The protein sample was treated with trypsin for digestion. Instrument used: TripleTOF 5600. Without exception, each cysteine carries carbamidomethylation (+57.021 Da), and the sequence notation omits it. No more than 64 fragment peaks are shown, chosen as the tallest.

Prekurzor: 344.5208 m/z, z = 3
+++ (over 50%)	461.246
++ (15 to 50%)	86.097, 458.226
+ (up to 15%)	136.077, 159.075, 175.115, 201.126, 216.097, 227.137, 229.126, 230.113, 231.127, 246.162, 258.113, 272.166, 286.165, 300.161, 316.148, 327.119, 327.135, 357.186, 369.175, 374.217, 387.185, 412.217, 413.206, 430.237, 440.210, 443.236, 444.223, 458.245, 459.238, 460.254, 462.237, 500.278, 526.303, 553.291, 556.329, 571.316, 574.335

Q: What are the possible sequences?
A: SAADLISQAR, probability 0.99

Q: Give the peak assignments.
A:
- y3, 374.22
- y4, 461.25
- y4++, 231.13
- y5, 574.34
- b2, 159.08
- b3, 230.11
- b5, 458.23
- b6, 571.32
- y2-NH3, 229.13
- y3-NH3, 357.19
- y4-H2O, 443.24
- y4-NH3, 444.22
- y5-H2O, 556.33
- b4-H2O, 327.14
- b5-H2O, 440.21
- b6-H2O, 553.29
- internal-SQ, 216.10
- L/I immonium, 86.10

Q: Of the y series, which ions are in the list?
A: y3, y4 and y5.

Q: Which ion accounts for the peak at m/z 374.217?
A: m/z 374.217 is due to y3, that is, the last 3 residues (QAR), charge 1+.